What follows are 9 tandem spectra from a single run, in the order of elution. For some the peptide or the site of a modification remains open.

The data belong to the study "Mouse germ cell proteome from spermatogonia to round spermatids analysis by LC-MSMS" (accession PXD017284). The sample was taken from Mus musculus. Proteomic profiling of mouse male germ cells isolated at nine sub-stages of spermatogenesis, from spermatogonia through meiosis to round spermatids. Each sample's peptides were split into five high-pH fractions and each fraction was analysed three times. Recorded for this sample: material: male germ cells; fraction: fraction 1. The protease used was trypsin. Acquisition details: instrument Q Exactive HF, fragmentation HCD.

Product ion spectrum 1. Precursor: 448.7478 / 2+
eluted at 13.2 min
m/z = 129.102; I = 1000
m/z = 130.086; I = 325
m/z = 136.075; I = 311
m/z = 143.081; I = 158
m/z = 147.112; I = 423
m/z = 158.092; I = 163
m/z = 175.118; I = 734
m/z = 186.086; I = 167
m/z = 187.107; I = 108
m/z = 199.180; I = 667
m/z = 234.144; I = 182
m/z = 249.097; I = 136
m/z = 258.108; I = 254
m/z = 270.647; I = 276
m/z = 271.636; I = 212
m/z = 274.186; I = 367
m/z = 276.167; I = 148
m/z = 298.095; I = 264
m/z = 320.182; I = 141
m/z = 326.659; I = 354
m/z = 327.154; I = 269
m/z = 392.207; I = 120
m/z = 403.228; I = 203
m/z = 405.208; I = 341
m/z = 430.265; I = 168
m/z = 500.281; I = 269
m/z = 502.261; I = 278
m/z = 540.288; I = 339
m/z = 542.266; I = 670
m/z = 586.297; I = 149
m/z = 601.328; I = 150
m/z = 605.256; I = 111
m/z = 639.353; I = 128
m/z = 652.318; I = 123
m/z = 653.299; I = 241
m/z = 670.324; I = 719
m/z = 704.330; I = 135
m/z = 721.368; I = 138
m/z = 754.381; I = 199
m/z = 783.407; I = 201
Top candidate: LLQHTER, probability 95%
Modifications: none; Chemical formula: C38H65N13O12; Precursor error: -7.3 ppm; Share of listed intensity explained: 42%
Peak labels: 175.118 is y1, 670.324 is y5, 542.266 is y4, 199.180 is a2, 326.659 is y5-H2O^2+, 405.208 is y3, 327.154 is y5-NH3^2+, 653.299 is y5-NH3, 271.636 is y4^2+, 783.407 is y6, 158.092 is y1-NH3, 652.318 is y5-H2O, 392.207 is y6^2+

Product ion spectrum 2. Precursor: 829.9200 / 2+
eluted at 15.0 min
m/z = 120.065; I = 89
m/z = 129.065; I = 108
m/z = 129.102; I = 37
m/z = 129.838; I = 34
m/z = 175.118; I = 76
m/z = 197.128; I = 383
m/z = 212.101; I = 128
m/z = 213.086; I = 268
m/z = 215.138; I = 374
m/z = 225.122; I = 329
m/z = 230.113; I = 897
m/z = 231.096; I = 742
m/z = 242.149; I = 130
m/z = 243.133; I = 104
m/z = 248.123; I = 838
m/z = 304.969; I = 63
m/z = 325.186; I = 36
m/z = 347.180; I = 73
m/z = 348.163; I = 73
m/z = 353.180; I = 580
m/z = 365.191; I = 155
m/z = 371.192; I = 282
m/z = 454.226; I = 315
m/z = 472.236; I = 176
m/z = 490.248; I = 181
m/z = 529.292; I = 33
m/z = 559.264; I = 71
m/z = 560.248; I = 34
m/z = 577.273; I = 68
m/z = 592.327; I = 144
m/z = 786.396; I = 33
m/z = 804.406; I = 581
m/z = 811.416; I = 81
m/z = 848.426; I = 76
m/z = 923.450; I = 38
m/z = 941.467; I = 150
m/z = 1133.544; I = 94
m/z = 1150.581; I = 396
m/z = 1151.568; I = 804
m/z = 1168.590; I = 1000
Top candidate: no reliable match

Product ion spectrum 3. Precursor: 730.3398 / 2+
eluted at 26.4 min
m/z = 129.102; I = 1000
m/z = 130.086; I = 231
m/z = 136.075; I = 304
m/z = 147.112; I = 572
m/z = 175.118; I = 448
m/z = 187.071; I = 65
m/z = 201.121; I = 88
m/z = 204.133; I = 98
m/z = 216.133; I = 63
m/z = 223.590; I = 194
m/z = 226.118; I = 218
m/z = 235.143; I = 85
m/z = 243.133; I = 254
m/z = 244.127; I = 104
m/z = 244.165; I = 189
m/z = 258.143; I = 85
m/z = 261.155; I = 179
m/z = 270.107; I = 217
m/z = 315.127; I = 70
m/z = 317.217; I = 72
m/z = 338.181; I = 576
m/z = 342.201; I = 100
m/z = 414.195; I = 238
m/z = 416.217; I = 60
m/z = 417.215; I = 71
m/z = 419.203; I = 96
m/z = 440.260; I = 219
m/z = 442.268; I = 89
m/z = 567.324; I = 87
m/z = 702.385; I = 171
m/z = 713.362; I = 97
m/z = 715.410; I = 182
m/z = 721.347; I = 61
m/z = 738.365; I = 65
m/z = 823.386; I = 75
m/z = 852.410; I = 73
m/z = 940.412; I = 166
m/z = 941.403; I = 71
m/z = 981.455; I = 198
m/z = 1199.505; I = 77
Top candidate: RFDGYVSDSATNK, probability 90%
Modifications: none; Chemical formula: C62H94N18O23; Precursor error: -6.1 ppm; Share of listed intensity explained: 37%
Peak labels: 129.102 is y1-H2O, 147.112 is y1, 136.075 is imm. Y, 130.086 is y1-NH3, 261.155 is y2, 940.412 is b8, 244.127 is y2-NH3, 419.203 is b3, 416.217 is y4-NH3

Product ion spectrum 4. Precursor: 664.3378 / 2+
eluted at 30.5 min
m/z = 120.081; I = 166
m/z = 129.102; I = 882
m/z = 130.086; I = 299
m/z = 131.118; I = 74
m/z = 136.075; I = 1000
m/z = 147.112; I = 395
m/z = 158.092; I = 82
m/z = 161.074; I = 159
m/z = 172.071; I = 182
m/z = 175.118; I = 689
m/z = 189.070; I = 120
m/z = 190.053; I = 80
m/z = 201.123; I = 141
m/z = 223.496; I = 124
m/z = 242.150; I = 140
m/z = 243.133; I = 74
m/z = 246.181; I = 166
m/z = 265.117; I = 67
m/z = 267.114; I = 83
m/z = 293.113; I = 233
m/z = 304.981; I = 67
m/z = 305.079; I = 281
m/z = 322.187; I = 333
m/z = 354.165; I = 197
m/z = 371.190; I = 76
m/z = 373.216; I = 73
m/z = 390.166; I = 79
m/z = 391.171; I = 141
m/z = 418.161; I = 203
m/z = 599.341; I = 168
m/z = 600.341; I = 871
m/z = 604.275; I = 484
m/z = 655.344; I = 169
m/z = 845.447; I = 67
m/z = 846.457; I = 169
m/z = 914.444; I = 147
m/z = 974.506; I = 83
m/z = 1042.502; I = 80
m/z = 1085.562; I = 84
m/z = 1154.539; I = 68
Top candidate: unassigned

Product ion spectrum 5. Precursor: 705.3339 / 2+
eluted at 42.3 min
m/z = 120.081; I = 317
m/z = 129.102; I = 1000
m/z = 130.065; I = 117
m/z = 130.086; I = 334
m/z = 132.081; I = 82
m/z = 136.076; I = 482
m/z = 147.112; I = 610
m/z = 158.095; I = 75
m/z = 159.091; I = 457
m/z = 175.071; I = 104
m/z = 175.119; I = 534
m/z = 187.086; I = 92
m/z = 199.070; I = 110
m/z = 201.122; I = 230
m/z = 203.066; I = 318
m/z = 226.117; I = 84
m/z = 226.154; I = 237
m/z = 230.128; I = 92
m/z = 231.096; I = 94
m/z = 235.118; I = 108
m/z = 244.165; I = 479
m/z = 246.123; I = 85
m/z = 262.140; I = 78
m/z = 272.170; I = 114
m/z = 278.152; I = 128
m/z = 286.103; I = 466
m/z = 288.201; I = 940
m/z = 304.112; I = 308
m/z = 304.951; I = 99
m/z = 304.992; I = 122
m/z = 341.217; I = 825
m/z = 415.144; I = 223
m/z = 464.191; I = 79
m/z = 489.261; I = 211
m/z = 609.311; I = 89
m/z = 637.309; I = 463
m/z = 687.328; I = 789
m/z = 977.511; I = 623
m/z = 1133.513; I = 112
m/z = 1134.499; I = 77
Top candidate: SDTEPGPQAWPPK, probability 95%
Modifications: none; Chemical formula: C63H92N16O21; Precursor error: -6.4 ppm; Share of listed intensity explained: 58%
Peak labels: 129.102 is y1-H2O, 341.217 is y3, 977.511 is y9, 147.112 is y1, 244.165 is y2, 286.103 is b3-H2O, 637.309 is internal PGPQAW, 159.091 is imm. W, 130.086 is y1-NH3, 203.066 is b2, 304.112 is b3, 226.154 is y2-H2O, 415.144 is b4-H2O, 489.261 is y9^2+, 175.071 is a2, 231.096 is internal TE, 226.117 is internal PQ

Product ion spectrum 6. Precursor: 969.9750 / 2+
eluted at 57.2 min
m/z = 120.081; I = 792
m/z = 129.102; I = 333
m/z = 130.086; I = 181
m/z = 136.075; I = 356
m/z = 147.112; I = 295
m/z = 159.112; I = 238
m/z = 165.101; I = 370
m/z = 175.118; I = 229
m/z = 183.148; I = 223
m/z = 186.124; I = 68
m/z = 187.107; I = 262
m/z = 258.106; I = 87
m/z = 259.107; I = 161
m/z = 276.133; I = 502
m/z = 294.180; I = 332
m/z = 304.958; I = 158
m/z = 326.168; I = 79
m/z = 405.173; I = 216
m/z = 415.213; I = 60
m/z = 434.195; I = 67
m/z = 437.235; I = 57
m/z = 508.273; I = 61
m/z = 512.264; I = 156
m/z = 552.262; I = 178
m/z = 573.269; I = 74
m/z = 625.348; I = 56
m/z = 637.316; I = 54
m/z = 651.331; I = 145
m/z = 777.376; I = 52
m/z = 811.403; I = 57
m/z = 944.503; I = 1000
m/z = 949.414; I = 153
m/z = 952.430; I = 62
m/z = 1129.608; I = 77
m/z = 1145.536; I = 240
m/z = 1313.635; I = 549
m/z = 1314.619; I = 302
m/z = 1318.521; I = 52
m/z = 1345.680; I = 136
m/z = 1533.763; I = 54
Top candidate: no confident match

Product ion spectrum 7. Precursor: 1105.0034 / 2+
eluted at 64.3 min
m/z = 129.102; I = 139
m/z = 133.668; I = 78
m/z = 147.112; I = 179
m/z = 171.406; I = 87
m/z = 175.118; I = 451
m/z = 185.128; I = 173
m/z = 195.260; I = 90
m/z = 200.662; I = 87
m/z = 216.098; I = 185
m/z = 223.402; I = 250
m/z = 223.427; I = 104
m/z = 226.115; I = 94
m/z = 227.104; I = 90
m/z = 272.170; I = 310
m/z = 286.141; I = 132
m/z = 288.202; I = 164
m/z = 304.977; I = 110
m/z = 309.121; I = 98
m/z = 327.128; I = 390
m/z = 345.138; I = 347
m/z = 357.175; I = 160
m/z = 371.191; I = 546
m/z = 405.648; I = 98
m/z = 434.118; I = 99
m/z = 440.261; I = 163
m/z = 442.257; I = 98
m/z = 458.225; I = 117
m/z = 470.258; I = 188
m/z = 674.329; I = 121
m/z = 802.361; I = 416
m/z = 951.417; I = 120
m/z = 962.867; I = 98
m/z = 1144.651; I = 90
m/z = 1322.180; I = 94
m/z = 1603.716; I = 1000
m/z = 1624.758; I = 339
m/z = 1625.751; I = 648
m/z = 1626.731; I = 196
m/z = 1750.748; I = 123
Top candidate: none found

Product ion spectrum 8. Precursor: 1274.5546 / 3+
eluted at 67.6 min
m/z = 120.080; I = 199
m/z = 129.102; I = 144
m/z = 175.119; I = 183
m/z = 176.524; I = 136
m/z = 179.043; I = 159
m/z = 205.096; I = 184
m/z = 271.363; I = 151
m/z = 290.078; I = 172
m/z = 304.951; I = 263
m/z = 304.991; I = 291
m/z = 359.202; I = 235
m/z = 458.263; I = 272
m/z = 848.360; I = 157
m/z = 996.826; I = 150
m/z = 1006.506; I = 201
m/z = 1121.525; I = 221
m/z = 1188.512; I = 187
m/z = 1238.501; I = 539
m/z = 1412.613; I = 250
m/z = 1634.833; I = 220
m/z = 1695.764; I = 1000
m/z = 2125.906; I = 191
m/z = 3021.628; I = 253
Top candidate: not identified

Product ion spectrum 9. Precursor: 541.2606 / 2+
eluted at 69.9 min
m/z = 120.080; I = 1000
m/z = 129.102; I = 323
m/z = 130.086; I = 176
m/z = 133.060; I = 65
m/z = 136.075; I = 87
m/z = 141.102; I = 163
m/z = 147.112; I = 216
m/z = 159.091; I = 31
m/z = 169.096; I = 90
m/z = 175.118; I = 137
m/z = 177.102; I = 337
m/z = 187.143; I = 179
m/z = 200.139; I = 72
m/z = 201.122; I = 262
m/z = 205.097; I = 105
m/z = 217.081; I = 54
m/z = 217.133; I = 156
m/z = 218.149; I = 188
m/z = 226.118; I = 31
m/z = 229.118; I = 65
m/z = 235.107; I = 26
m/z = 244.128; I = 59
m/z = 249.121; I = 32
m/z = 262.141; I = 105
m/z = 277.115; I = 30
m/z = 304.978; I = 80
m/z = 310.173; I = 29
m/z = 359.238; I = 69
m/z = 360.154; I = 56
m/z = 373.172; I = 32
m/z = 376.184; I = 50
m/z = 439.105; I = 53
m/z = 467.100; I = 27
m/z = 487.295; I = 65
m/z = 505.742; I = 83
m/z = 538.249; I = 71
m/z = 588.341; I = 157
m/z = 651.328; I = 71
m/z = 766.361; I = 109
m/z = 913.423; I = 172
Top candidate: SLNTM[Oxidation]KEDK, probability 60%; alternatively something else, probability 40%
Peak labels: 129.102 is y1-H2O, 201.122 is b2, 147.112 is y1, 130.086 is y1-NH3, 262.141 is y2, 244.128 is y2-H2O, 373.172 is y3-H2O